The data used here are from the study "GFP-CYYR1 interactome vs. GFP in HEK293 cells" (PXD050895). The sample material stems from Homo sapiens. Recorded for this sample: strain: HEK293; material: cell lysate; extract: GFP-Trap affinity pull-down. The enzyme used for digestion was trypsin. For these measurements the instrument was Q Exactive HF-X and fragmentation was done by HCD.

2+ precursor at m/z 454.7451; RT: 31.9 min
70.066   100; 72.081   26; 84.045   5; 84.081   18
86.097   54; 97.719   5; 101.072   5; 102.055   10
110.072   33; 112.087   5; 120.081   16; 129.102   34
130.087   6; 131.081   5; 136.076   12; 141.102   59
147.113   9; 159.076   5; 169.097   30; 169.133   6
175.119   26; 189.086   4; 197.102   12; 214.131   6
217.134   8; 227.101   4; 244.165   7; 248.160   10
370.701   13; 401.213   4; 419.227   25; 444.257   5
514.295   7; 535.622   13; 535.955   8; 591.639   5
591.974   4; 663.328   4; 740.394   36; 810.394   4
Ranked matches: {"APPELPER": "98%"}
Modifications: none; Elemental formula: C40H65N11O13; Monoisotopic mass: 907.4763 Da; Precursor mass error: -0.8 ppm; Order not shown by the fragments: P3-E4, P6-E7
Labelled peaks:
70.07,imm. P
84.05,imm. E-H2O
86.10,imm. L/I
102.06,imm. E
112.09,imm. R-NH3
141.10,a_2
169.10,b_2
175.12,y_1
227.10,internal-PE
370.70,y_6++
401.21,y_3
419.23,y_7++
514.30,y_4
740.39,y_6